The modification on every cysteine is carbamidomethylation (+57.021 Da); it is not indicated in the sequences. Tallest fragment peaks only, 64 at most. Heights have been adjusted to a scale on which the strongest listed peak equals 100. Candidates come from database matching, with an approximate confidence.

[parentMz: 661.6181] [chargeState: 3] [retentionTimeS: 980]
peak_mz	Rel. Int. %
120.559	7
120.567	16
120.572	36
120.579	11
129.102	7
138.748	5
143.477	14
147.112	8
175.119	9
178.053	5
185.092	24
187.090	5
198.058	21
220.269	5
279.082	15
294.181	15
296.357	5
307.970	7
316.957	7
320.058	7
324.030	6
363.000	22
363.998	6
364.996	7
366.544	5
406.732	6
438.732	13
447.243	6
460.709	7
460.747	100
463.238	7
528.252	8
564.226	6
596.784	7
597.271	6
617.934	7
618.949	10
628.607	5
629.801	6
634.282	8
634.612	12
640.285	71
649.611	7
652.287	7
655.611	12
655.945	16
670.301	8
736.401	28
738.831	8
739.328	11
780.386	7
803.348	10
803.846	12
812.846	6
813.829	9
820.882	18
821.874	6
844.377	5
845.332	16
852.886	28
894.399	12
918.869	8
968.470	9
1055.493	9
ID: MM[Oxidation]VEHM[Oxidation]HSTSKNDEFK
Posterior probability: 55%
Other possibilities: M[Oxidation]MVEHM[Oxidation]HSTSKNDEFK, probability 45%
Same sequence; the site is what is uncertain.
Organism: Caenorhabditis elegans
Peak labels (first sequence): 129.102 [y1-18]; 147.112 [y1]; 279.082 [b2]; 294.181 [y2]; 528.252 [y9^2]; 596.784 [y10^2]; 617.934 [y15^3]; 634.282 [y5-18]; 640.285 [precursor-64^3]; 652.287 [y5]; 655.611 [precursor-18^3]; 655.945 [precursor-17^3]; 670.301 [y11^2]; 738.831 [y12^2]; 739.328 [y12^2 13C]; 780.386 [y6]; 803.348 [y13^2]; 803.846 [y13^2 13C]; 820.882 [y14-64^2]; 844.377 [y14-17^2]; 845.332 [b14^2]; 852.886 [y14^2]; 918.869 [b15^2]; 968.470 [y8]; 1055.493 [y9]

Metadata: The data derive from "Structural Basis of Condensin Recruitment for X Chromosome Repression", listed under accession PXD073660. Species sampled: Caenorhabditis elegans. Recombinant proteins cross-linked with 0.5 mM BS3, cross-linked bands excised from SDS-PAGE, in-gel trypsin digest; Vanquish Neo with 50 cm µPAC Neo column, 60 min gradient; Orbitrap Ascend DDA, stepped HCD. The sample: treatment: BS3 cross-linking; dose: 0.5 mM BS3; extract: in-gel trypsin digest of cross-linked bands. The digest was prepared with trypsin. Instrument: Orbitrap Ascend.